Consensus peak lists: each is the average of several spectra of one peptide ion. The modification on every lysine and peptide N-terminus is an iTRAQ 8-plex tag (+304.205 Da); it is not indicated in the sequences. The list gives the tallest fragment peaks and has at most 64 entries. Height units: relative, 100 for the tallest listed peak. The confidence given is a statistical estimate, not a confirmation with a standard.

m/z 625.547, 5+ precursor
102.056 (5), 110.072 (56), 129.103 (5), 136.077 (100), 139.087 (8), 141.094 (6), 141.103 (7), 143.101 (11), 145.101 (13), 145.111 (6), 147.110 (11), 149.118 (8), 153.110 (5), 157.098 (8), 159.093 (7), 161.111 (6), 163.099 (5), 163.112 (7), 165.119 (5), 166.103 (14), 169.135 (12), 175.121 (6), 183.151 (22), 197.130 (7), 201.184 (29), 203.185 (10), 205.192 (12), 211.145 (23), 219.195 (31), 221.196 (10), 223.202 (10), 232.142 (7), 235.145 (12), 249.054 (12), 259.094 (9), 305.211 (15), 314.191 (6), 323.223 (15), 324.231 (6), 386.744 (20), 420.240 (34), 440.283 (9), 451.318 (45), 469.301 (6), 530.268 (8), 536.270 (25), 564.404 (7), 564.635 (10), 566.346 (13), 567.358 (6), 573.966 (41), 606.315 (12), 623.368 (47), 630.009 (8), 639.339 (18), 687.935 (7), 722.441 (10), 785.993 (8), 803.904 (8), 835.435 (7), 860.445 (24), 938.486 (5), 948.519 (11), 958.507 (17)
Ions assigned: 110.072 -> H immonium | 129.103 -> internal-VG-CO | 136.077 -> Y immonium | 157.098 -> internal-VG | 169.135 -> internal-PV-CO | 183.151 -> internal-LP-CO | 197.130 -> internal-PV | 211.145 -> internal-LP | 305.211 -> cleaved tag | 324.231 -> internal-PLI | 420.240 -> b1 | 451.318 -> y1 | 536.270 -> b13(3+) | 566.346 -> y2 | 567.358 -> y2 iso1 | 573.966 -> b14(3+) | 606.315 -> b15(3+) | 623.368 -> y3 | 639.339 -> b16(3+) | 722.441 -> y4 | 803.904 -> b13(2+) | 860.445 -> b14(2+) | 958.507 -> b16(2+)
Hits:
1. DPATGQAHTAHTNLPVPLIYVGDK - highly likely, 90%
Chemical formula: C126[13C]14H223N37[15N]2O41 | Calculated mass: 3122.6974 Da | Source protein: 2,3-bisphosphoglycerate-independent phosphoglycerate mutase (gpmI, P37689) | Residues: 453-476 | Organism: Escherichia coli

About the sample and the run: The sample under study is from Escherichia coli. Fragmentation was carried out by HCD.